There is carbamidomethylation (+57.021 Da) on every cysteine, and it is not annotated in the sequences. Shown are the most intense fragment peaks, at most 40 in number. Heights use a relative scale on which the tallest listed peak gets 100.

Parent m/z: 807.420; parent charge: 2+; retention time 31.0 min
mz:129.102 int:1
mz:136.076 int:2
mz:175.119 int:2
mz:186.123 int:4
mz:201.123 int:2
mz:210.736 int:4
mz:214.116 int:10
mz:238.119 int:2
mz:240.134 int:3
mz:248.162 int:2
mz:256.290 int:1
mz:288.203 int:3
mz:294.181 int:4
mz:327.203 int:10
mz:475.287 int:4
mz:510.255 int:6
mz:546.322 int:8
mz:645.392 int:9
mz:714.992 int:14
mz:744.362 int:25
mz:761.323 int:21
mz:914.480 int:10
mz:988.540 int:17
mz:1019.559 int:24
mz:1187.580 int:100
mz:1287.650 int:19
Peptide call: NVLVGCGPGDVAGAVTK (prob. 0.90)
Calculated mass: 1612.8243 Da
Explained intensity: 25%
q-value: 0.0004
Protein match: S1 motif domain-containing protein (CHLRE_10g428750v5, A0A2K3D9Q2)
Precursor neutral mass: 1612.825 Da
Stretches of unproven order: N1-V2, V4-G7, P8-D10, G13-V15, T16-K17
Fragment assignments:
mz:129.102 int:1 y1-18
mz:136.076 int:2 ?
mz:175.119 int:2 ?
mz:186.123 int:4 a2
mz:201.123 int:2 ?
mz:210.736 int:4 ?
mz:214.116 int:10 b2
mz:238.119 int:2 ?
mz:240.134 int:3 ?
mz:248.162 int:2 y2
mz:256.290 int:1 ?
mz:288.203 int:3 ?
mz:294.181 int:4 ?
mz:327.203 int:10 b3
mz:475.287 int:4 y5
mz:510.255 int:6 ?
mz:546.322 int:8 y6
mz:645.392 int:9 y7
mz:714.992 int:14 ?
mz:744.362 int:25 ?
mz:761.323 int:21 ?
mz:914.480 int:10 y10
mz:988.540 int:17 ?
mz:1019.559 int:24 ?
mz:1187.580 int:100 ?
mz:1287.650 int:19 y14

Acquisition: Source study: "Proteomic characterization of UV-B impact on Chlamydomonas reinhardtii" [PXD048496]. This one is from Chlamydomonas reinhardtii. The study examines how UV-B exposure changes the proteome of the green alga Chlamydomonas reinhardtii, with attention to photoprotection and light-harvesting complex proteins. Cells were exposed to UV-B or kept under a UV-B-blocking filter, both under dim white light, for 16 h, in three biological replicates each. Sample details: material: cells, membrane-enriched pellet; treatment: UV-B; time: 16 h; medium: High Salt Medium. Proteins were cut into peptides with trypsin. The spectra were recorded on Q Exactive HF.